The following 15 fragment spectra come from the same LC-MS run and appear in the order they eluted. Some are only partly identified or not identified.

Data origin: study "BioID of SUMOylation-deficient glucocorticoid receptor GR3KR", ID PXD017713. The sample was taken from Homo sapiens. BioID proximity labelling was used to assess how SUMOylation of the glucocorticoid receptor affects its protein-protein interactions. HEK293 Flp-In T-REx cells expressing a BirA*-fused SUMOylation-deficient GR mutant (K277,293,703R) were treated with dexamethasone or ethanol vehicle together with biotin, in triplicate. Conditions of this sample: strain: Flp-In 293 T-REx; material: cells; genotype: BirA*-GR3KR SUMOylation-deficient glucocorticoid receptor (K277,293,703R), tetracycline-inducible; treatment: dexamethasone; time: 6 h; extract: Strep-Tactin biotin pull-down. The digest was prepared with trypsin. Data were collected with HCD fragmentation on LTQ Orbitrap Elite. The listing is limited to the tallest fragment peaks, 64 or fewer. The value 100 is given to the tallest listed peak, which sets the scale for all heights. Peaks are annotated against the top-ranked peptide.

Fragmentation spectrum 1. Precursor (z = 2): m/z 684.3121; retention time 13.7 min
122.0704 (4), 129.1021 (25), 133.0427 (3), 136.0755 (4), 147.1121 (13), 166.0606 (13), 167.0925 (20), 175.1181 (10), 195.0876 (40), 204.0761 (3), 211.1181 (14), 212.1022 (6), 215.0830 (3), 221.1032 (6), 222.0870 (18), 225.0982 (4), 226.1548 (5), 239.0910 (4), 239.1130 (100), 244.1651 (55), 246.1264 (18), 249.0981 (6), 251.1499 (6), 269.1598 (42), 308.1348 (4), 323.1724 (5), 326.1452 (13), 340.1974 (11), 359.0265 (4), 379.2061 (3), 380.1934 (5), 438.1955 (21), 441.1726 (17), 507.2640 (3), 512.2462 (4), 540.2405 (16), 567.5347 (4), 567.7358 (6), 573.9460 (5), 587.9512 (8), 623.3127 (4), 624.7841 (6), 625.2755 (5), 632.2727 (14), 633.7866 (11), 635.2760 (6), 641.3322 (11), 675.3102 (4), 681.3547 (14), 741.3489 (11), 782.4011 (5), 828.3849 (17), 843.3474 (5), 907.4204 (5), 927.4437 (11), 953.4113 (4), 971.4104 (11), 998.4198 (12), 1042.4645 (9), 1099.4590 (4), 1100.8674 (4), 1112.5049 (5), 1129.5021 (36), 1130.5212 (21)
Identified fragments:
y2	269.1598
y6	741.3489
y7	828.3849
y8	927.4437
y9	1042.4645
y10	1129.5021
y11²⁺	633.7866
b2	239.1130
b3	326.1452
b4	441.1726
b5	540.2405
b8	843.3474
b9	971.4104
b10	1099.4590
y2-H2O	251.1499
y3-H2O	379.2061
y3-NH3	380.1934
y4-H2O	507.2640
y11-H2O²⁺	624.7841
y11-NH3²⁺	625.2755
b2-H2O	221.1032
b3-H2O	308.1348
a2	211.1181
a5	512.2462
precursor-H2O²⁺	675.3102
internal HS	225.0982
Candidate sequences:
#1 THSDVSSEQQHL: almost certain

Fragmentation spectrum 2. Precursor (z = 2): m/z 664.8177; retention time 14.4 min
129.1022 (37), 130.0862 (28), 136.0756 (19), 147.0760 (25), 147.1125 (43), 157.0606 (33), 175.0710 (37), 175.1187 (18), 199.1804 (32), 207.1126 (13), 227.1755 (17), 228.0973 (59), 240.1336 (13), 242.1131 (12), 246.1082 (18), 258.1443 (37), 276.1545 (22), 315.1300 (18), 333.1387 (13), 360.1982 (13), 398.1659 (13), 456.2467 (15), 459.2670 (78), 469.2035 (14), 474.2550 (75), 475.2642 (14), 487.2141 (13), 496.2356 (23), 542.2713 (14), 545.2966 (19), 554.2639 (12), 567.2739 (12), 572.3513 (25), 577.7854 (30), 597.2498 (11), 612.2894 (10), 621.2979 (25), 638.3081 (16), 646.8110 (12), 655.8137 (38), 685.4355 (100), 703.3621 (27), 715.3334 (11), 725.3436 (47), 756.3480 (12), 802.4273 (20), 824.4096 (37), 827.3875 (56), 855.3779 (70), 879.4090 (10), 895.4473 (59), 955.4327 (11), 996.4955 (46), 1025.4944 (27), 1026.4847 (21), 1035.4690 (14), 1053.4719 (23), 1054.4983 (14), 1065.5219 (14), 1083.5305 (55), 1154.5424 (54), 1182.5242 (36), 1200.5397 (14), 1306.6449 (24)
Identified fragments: nothing assigned
Candidate sequences: unknown

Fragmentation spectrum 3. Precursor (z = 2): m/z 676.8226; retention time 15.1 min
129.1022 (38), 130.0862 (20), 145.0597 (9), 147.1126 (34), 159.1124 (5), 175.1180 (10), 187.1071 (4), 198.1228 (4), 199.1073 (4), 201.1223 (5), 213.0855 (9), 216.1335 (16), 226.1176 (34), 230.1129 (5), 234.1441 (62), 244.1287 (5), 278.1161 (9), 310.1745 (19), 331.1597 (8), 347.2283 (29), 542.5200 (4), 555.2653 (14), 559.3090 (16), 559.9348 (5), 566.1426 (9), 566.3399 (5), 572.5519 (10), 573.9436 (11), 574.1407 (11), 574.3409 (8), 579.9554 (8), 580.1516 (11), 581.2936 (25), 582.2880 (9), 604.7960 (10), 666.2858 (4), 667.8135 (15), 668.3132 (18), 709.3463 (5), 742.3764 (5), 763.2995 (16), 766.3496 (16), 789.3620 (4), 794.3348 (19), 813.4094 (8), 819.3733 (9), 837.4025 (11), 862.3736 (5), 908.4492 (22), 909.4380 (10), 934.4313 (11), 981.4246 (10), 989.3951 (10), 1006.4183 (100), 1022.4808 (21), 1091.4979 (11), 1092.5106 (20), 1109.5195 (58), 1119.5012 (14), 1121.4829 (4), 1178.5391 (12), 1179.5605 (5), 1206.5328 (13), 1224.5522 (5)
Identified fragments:
y1	147.1126
y2	234.1441
y3	347.2283
y5	581.2936
y6	709.3463
y7	837.4025
y8	908.4492
y9	1022.4808
y10	1109.5195
y10²⁺	555.2653
y11²⁺	604.7960
b2	145.0597
b3	244.1287
b4	331.1597
b10	1006.4183
b11	1119.5012
b12	1206.5328
y1-H2O	129.1022
y1-NH3	130.0862
y10-H2O	1091.4979
b3-H2O	226.1176
b10-NH3	989.3951
a3	216.1335
a12	1178.5391
precursor-H2O²⁺	667.8135
precursor-NH3²⁺	668.3132
internal SV-CO	159.1124
internal SV	187.1071
internal LS	201.1223
Candidate sequences:
#1 GSVSNAQQPDLSK with a sodium ion in place of a proton (+21.982 Da); the site is not settled: highly likely

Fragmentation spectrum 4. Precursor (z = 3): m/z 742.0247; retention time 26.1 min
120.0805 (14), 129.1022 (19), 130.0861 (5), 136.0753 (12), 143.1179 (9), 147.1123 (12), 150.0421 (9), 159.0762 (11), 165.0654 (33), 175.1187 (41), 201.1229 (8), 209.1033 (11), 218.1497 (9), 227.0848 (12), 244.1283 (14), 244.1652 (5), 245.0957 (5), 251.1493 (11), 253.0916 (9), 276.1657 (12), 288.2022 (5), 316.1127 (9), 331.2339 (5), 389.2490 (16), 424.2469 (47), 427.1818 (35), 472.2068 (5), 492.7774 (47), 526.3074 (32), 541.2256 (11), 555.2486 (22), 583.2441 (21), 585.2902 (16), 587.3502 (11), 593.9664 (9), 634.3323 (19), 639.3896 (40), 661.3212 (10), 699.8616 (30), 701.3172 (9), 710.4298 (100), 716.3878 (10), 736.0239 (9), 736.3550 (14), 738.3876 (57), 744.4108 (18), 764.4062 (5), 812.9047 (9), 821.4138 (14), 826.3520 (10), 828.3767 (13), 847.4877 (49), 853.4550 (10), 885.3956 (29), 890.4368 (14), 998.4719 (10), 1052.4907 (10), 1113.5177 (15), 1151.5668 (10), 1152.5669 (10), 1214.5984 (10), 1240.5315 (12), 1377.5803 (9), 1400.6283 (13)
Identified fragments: nothing assigned
Candidate sequences: unidentified

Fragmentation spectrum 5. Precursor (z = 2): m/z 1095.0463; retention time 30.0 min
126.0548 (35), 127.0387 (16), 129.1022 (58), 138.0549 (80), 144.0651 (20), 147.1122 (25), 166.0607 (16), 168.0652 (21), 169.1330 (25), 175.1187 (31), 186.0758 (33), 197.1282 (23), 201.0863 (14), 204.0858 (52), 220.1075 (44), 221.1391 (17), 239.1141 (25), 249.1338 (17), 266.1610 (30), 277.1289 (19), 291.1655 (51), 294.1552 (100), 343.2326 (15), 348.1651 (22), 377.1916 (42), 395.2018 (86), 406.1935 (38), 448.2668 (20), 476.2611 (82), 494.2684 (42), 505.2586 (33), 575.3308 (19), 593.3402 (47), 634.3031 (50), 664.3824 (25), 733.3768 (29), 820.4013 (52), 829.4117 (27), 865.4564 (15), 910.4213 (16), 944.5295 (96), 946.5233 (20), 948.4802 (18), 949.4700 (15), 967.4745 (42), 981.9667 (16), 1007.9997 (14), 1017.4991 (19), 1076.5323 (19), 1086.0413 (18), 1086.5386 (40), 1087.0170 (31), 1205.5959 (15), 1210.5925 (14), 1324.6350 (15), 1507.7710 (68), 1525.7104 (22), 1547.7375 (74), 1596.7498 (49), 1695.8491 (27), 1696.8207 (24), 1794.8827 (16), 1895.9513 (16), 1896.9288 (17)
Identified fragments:
y1	147.1122
y3	291.1655
y4	406.1935
y5	505.2586
y6	634.3031
y7	733.3768
y8	820.4013
y9	967.4745
y12	1210.5925
y13	1324.6350
y15	1525.7104
y16	1596.7498
y18	1794.8827
y19	1895.9513
y19²⁺	948.4802
b2	294.1552
b3	395.2018
b4	494.2684
b5	593.3402
b6	664.3824
b8	865.4564
y9-H2O	949.4700
y20-H2O²⁺	1007.9997
b3-H2O	377.1916
b4-H2O	476.2611
b5-H2O	575.3308
b12-NH3	1205.5959
a1	129.1022
a2	266.1610
precursor-H2O²⁺	1086.0413
precursor-NH3²⁺	1086.5386
internal HT	239.1141
Candidate sequences:
#1 (+57.02)-VHTVVASNNGSVFSVEVDGSK: about even
#2 VH(+57.02)TVVASNNGSVFSVEVDGSK: less likely
The doubt is over which residue is modified.

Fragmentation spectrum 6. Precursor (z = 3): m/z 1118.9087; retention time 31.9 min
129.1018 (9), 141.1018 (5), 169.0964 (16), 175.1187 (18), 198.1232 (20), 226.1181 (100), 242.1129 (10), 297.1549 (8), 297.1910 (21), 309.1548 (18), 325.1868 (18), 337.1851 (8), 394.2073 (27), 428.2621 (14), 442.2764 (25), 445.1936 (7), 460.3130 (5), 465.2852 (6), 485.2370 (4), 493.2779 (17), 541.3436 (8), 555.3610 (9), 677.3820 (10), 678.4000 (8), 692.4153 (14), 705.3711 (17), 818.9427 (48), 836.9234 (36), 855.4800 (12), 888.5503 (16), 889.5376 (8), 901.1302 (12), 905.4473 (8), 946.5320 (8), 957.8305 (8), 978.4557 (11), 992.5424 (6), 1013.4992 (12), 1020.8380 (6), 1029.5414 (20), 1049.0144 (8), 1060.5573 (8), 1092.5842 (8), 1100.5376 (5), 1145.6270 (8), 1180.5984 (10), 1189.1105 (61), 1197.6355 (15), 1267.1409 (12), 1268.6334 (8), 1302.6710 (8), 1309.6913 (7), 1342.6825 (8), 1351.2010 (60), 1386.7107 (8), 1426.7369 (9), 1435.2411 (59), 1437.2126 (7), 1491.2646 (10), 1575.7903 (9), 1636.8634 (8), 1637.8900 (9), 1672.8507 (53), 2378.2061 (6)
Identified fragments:
y1	175.1187
y4	442.2764
y5	555.3610
y6	692.4153
y7	855.4800
y8	992.5424
y13	1575.7903
y14	1672.8507
y14²⁺	836.9234
y15²⁺	905.4473
y21²⁺	1189.1105
y23²⁺	1267.1409
y24²⁺	1302.6710
y25²⁺	1351.2010
y26²⁺	1386.7107
y27²⁺	1435.2411
b5	485.2370
y21-NH3²⁺	1180.5984
y25-NH3²⁺	1342.6825
y27-NH3²⁺	1426.7369
b3-H2O	242.1129
internal PA-CO	141.1018
internal PA	169.0964
internal PQ-CO	198.1232
internal PQ	226.1181
internal QPA	297.1549
internal PAGV	325.1868
internal PAPA	337.1851
internal PQPA	394.2073
internal PAPAGV	493.2779
Candidate sequences:
#1 ASTPQPAPAGVPALASQHPPEEEVHYHLPVAR with an M+1 precursor: highly likely

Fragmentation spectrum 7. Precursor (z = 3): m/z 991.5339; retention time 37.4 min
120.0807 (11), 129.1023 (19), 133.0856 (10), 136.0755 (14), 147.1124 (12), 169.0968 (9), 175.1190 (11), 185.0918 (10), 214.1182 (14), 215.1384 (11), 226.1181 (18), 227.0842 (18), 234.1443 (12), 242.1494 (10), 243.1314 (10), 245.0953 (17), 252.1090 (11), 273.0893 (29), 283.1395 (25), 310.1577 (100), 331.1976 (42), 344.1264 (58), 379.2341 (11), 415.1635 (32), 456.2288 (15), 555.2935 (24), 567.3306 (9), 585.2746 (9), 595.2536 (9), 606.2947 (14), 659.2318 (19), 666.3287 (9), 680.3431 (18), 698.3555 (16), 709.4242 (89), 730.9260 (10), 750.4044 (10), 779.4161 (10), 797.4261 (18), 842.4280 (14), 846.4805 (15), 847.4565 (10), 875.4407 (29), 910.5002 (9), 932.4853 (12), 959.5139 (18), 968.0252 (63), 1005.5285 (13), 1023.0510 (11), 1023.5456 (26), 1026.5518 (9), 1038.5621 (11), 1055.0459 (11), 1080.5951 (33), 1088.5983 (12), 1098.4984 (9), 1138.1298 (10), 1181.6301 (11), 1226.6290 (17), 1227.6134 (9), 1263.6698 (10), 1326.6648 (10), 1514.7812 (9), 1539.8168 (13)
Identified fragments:
y1	147.1124
y2	234.1443
y3	331.1976
y7	709.4242
y8	846.4805
y10	1080.5951
y11	1181.6301
y15	1539.8168
y19²⁺	968.0252
y21²⁺	1088.5983
y22²⁺	1138.1298
b2	243.1314
b4	698.3555
b5	797.4261
b6	910.5002
b7	1038.5621
y1-H2O	129.1023
y19-NH3²⁺	959.5139
y20-H2O²⁺	1023.0510
y20-NH3²⁺	1023.5456
b4-H2O	680.3431
b5-H2O	779.4161
a2	215.1384
internal PA	169.0968
internal PS	185.0918
internal QP	226.1181
internal LQ	242.1494
internal PAN	283.1395
internal PPAL	379.2341
internal TK(+226.08)	456.2288
internal TK(+226.08)V	555.2935
internal K(+226.08)VL	567.3306
Candidate sequences:
#1 IETK(+226.08)VLQPANLGSTLTPHHPPALPSK: highly likely

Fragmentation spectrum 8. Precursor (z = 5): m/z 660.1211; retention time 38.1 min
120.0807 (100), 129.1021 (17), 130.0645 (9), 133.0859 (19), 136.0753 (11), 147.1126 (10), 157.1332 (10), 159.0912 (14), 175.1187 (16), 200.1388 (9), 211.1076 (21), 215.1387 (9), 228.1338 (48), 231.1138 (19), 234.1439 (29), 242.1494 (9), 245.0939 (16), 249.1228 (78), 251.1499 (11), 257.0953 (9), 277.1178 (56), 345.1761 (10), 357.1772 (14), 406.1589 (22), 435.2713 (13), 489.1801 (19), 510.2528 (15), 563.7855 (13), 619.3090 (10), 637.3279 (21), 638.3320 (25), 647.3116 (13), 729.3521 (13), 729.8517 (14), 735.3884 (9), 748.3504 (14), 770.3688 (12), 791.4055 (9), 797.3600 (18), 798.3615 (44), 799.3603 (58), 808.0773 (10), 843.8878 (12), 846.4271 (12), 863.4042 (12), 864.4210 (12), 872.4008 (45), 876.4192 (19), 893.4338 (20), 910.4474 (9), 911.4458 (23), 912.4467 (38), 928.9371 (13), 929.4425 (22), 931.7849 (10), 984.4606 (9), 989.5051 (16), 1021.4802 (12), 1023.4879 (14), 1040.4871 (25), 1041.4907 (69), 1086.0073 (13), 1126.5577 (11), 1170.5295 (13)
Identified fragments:
y1	147.1126
y2	234.1439
y4	510.2528
y5	647.3116
y6	748.3504
y7	876.4192
y8	989.5051
y9	1126.5577
y9²⁺	563.7855
y12²⁺	729.3521
y15²⁺	843.8878
y16²⁺	872.4008
y17²⁺	928.9371
y19²⁺	1086.0073
y23³⁺	864.4210
y24³⁺	893.4338
y27³⁺	1023.4879
b2	228.1338
b3	357.1772
b25³⁺	929.4425
b27³⁺	1021.4802
y1-H2O	129.1021
y3-H2O	345.1761
y18-NH3²⁺	984.4606
b2-NH3	211.1076
a2	200.1388
internal QL	242.1494
internal EF-CO	249.1228
internal LH	251.1499
internal EF	277.1178
immonium F	120.0807
immonium W	159.0912
y12²⁺+i	729.8517
Candidate sequences:
#1 VQEFNSGLLHWQLGGGDTTEHIQTHFESK with an M+1 precursor: highly likely

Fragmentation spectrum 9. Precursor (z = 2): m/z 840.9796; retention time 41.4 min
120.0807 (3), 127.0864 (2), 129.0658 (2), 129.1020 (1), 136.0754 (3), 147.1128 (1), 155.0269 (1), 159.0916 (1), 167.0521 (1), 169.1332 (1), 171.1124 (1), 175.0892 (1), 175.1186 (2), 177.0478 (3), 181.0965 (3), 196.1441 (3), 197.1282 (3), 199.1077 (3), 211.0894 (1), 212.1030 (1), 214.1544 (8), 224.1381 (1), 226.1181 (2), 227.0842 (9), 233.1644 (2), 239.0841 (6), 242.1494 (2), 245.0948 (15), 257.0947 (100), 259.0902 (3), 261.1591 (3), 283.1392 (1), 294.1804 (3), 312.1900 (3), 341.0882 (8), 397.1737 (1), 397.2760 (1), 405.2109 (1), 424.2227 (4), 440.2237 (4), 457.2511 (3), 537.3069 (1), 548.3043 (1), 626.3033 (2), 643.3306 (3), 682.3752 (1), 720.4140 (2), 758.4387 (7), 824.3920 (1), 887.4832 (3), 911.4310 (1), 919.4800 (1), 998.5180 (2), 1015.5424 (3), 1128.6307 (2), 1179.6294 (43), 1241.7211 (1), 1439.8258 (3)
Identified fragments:
y1	147.1128
y5	548.3043
y7	758.4387
y8	887.4832
y9	1015.5424
y10	1128.6307
y11	1241.7211
y13	1439.8258
y13²⁺	720.4140
b2	242.1494
y1-H2O	129.1020
y9-NH3	998.5180
b2-H2O	224.1381
a2	214.1544
Candidate sequences:
#1 QIPTLLQEPLSNSLK: highly likely

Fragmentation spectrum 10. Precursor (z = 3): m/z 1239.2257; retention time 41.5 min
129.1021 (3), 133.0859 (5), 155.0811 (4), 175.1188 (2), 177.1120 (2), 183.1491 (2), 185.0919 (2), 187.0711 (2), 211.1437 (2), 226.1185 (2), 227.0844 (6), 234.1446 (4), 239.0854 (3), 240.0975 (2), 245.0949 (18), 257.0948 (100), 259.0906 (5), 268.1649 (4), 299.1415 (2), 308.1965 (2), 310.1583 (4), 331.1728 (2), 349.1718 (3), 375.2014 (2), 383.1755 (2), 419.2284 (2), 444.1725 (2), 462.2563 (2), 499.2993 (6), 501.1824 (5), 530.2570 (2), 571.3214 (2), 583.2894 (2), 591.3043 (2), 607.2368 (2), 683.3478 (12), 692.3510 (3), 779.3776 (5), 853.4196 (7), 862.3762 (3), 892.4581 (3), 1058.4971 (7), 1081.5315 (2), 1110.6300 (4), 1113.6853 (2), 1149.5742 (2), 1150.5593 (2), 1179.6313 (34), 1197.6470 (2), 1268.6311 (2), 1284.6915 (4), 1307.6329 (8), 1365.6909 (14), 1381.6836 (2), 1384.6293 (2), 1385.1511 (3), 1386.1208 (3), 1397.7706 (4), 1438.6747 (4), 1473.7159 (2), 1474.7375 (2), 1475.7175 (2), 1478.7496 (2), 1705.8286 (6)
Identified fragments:
y2	234.1446
y3	349.1718
y4	462.2563
y5	591.3043
y6	692.3510
y7	779.3776
y8	892.4581
y10	1149.5742
y12	1307.6329
y13	1438.6747
y16	1705.8286
y16²⁺	853.4196
b2	187.0711
b4	444.1725
b5	607.2368
y1-H2O	129.1021
Candidate sequences:
#1 GEEQYGADGETEGQGLDTTAPGLMGTEQLSTELDSK with an M+1 precursor: highly likely

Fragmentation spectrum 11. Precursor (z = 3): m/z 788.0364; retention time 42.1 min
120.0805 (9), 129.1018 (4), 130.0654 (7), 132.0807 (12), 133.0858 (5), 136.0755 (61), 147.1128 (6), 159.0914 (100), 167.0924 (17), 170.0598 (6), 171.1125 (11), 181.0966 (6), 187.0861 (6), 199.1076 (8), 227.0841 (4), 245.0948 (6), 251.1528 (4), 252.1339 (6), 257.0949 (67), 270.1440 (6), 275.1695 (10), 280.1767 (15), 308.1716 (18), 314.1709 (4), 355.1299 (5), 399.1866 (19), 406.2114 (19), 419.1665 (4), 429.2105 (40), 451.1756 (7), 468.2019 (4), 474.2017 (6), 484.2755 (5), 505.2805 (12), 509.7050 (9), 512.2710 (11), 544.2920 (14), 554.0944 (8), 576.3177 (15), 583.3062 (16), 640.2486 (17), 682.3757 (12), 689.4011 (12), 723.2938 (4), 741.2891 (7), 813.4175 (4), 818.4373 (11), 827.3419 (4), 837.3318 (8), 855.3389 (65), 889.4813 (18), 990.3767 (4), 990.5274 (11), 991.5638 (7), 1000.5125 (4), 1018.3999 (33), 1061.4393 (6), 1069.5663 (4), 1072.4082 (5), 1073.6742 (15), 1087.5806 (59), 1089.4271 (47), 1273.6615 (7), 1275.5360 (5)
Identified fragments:
y1	147.1128
y3	275.1695
y4	406.2114
y5	505.2805
y6	576.3177
y7	689.4011
y8	818.4373
y9	889.4813
y10	990.5274
y11	1087.5806
y11²⁺	544.2920
y12	1273.6615
b2	308.1716
b3	468.2019
b5	640.2486
b7	855.3389
b8	1018.3999
b8²⁺	509.7050
y1-H2O	129.1018
y11-H2O	1069.5663
b6-H2O	723.2938
b7-H2O	837.3318
b7-H2O²⁺	419.1665
b9-NH3	1072.4082
a1	167.0924
a2	280.1767
a7	827.3419
internal AV	171.1125
internal PT-H2O	181.0966
internal PT	199.1076
internal PTA-H2O	252.1339
internal PTA	270.1440
internal AEI	314.1709
internal PTAE	399.1866
internal PTAEI	512.2710
internal PTAEIA	583.3062
immonium Y	136.0755
immonium W	159.0914
Candidate sequences:
#1 (+57.02)-HLC(+57.02)GDTNYAWPTAEIAVMGAK: about even
#2 H(+57.02)LC(+57.02)GDTNYAWPTAEIAVMGAK: less likely
The doubt is over which residue is modified.

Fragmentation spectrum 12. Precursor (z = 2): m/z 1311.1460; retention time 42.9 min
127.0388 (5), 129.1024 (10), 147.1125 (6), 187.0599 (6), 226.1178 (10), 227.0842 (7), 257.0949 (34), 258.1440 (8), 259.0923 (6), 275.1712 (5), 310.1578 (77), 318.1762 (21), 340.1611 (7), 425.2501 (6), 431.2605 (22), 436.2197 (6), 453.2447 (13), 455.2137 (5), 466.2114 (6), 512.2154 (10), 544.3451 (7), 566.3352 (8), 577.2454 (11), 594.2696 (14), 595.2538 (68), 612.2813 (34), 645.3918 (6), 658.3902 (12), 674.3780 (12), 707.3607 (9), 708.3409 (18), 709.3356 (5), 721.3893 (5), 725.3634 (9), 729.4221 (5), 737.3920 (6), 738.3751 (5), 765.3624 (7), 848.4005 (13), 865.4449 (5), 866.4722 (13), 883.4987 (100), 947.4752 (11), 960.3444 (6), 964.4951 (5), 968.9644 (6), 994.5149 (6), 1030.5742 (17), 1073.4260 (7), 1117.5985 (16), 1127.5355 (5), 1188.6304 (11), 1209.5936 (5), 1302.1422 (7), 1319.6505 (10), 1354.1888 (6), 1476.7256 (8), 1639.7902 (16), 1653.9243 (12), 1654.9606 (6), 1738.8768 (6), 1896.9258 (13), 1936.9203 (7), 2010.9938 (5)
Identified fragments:
y1	147.1125
y3	318.1762
y4	431.2605
y5	544.3451
y6	658.3902
y7	729.4221
y9	883.4987
y10	1030.5742
y11	1117.5985
y12	1188.6304
y14	1476.7256
y15	1639.7902
y18	1896.9258
b3	612.2813
b4	725.3634
y1-H2O	129.1024
y9-NH3	866.4722
b3-H2O	594.2696
b3-NH3	595.2538
b4-H2O	707.3607
b4-NH3	708.3409
b5-NH3	765.3624
b7-H2O	964.4951
precursor-H2O²⁺	1302.1422
internal PGA	226.1178
internal GTV	258.1440
internal PGAN	340.1611
internal PGANI	453.2447
Candidate sequences:
#1 QEK(+226.08)LGTVYC(+57.02)QASFPGANIIGNK: highly likely

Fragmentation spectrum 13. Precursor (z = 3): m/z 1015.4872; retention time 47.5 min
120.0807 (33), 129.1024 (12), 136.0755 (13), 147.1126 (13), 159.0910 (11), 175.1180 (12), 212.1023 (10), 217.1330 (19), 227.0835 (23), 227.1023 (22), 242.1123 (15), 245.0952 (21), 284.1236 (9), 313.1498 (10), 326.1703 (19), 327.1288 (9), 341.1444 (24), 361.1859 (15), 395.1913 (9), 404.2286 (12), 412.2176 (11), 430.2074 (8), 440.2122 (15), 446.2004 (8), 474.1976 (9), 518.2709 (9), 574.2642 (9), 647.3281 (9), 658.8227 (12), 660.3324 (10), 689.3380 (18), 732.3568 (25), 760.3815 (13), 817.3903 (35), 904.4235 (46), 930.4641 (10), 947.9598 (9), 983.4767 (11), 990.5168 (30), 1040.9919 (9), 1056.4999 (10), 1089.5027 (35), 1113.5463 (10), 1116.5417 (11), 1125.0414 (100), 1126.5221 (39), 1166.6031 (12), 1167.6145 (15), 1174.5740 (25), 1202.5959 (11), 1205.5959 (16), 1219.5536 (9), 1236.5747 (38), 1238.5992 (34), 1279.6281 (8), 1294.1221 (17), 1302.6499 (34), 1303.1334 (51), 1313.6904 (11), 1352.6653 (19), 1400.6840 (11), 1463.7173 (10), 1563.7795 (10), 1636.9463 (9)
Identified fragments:
y1	175.1180
y5	647.3281
y15²⁺	947.9598
y17²⁺	1040.9919
y19²⁺	1125.0414
y20²⁺	1174.5740
y21²⁺	1238.5992
y22²⁺	1303.1334
y23²⁺	1352.6653
b3	212.1023
b4	341.1444
b5	440.2122
y22-H2O²⁺	1294.1221
b23-NH3²⁺	1219.5536
a4	313.1498
a5	412.2176
internal PE	227.1023
internal GPE	284.1236
internal PEV	326.1703
immonium F	120.0807
immonium W	159.0910
Candidate sequences:
#1 GGPEVQ(+0.98)QVPAGERPLWFIC(+57.02)SGMGTQWR: highly likely

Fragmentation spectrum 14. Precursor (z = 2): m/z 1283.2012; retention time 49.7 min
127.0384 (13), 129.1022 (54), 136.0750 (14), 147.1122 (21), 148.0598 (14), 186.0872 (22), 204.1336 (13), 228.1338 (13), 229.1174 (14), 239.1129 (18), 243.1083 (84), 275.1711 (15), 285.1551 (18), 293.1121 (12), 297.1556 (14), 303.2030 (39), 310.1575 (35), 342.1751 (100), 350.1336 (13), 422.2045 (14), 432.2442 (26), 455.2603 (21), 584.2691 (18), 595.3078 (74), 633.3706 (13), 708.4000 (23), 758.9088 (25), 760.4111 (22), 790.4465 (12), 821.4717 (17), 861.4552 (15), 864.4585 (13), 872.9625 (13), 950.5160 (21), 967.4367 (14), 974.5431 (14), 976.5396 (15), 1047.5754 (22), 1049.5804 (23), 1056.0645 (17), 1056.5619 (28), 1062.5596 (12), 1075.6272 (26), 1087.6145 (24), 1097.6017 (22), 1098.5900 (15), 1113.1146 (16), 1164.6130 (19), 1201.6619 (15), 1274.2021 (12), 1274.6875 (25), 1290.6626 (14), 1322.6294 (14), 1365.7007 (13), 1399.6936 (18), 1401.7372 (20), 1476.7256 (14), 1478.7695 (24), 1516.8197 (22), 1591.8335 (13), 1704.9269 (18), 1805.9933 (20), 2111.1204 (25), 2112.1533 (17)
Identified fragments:
y1	147.1122
y3	303.2030
y4	432.2442
y5	595.3078
y6	708.4000
y7	821.4717
y8	950.5160
y9	1049.5804
y10	1164.6130
y13	1478.7695
y14	1591.8335
y15	1704.9269
y16	1805.9933
y19	2111.1204
y19²⁺	1056.0645
b2	243.1083
b3	342.1751
b4	455.2603
b7	760.4111
b8	861.4552
b9	974.5431
b10	1087.6145
b11	1201.6619
b14	1516.8197
b14²⁺	758.9088
b16²⁺	872.9625
y1-H2O	129.1022
y19-NH3²⁺	1047.5754
b16-NH3²⁺	864.4585
precursor-H2O²⁺	1274.2021
precursor-NH3²⁺	1274.6875
internal QV	228.1338
internal VE	229.1174
internal HT	239.1129
internal YE	293.1121
internal YEG	350.1336
internal PAHTLL	633.3706
immonium Y	136.0750
y19²⁺+i	1056.5619
Candidate sequences:
#1 (+57.02)-GQVLPAHTLLNTVDVELIYEGVK: about even

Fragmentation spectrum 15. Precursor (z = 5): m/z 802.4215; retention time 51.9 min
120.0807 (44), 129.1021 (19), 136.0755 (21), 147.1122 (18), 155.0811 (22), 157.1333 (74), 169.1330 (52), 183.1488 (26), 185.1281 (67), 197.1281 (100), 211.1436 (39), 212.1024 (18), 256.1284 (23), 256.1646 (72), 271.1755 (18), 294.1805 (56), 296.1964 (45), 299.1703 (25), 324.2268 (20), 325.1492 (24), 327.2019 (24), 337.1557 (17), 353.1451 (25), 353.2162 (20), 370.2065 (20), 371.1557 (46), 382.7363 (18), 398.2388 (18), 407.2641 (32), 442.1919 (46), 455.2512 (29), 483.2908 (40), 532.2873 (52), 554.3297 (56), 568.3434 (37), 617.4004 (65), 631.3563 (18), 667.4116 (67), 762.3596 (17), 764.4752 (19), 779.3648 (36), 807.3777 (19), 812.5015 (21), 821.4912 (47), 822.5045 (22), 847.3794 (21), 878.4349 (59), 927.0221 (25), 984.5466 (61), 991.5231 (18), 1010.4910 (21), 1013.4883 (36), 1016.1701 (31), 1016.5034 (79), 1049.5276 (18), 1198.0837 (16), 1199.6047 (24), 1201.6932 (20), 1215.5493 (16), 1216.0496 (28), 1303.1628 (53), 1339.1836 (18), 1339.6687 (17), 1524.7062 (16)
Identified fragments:
y1	147.1122
y2	294.1805
y3	407.2641
y5	617.4004
y6²⁺	382.7363
y7	821.4912
y8	984.5466
y20²⁺	1198.0837
y22²⁺	1303.1628
y27³⁺	1016.1701
b2	185.1281
b3	256.1646
b7	568.3434
b8	667.4116
y1-H2O	129.1021
a2	157.1333
internal PGT	256.1284
internal VPV	296.1964
internal AAGV	299.1703
internal PII	324.2268
internal AIAA	327.2019
internal GVPV	353.2162
internal PGTD	371.1557
internal PGTDA	442.1919
immonium F	120.0807
immonium Y	136.0755
y27³⁺+i	1016.5034
Candidate sequences:
#1 AIAIAAGVPVVPGTDAPITSLH(+57.02)EAHEFSNTYGFPIIFK: less likely
#2 AIAIAAGVPVVPGTDAPITSLHEAH(+57.02)EFSNTYGFPIIFK: less likely
The doubt is over which residue is modified.